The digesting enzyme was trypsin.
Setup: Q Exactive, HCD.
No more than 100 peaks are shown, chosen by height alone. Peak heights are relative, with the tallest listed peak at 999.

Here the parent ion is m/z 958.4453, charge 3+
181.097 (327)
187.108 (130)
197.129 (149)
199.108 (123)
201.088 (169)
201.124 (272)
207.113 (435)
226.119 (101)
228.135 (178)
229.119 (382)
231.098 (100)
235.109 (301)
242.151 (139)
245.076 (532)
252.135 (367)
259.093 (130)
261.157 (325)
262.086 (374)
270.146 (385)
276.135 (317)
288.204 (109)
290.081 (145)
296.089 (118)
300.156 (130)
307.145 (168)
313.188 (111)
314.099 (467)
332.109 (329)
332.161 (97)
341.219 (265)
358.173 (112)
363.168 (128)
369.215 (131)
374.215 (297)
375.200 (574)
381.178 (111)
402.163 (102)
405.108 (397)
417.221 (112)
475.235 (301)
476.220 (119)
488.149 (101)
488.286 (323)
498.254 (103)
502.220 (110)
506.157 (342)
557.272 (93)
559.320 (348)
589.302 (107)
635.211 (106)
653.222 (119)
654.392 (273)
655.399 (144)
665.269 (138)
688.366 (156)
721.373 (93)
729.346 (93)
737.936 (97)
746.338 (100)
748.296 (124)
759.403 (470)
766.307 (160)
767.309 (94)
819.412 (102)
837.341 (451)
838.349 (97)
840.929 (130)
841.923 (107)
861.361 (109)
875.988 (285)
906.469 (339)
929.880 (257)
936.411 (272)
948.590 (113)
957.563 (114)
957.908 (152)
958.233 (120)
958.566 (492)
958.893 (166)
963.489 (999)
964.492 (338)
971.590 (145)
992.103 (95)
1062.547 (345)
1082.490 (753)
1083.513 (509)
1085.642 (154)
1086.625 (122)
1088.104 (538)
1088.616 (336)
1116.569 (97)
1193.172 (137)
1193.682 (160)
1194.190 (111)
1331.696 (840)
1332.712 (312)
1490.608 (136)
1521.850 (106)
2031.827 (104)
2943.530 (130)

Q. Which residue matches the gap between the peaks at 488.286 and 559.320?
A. Peak-to-peak difference 71.034; matches alanine (A), residue mass 71.037.

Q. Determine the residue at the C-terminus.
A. Lysine (K).

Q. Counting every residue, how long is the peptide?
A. The peptide is 26 residues long.

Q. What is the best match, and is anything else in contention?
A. TC(+57.02)EDFLAVDESFQPTAVGFAEALNNK
Reliability: almost certain

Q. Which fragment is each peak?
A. y9+ 963.49; y13+ 1331.70; y3+ 375.20; y7+ 759.40; DES-H2O internal 314.10; b7+ 837.34; C(+57.02)ED internal 405.11; PTA internal 270.15; b2+ 262.09; PTA-H2O internal 252.14; y5+ 559.32; y10+ 1062.55; b4+ 506.16; y8+ 906.47; y9+ iso1 964.49; DES internal 332.11; y2+ 261.16; y4+ 488.29; GFA internal 276.14; b8+ 936.41; AVG internal 228.14; b6+ 766.31; y6+ 688.37; PTAV internal 369.22; SFQ internal 363.17; b6-H2O+ 748.30; b5+ 653.22; y3-NH3+ 358.17; b5-H2O+ 635.21; b4-H2O+ 488.15; b7+ iso1 838.35; y11-NH3+ 1116.57; b6+ iso1 767.31; y14-H2O++ 721.37

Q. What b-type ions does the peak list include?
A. b2, b4, b5, b6, b7 and b8.

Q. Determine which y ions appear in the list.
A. y2, y3, y4, y5, y6, y7, y8, y9, y10 and y13.

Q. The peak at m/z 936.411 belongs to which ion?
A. Ion b8+ is the peak at m/z 936.411: the first 8 residues (TCEDFLAV), charge 1+.

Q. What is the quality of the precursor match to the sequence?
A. Calc. m/z 958.4481, error -2.9 ppm.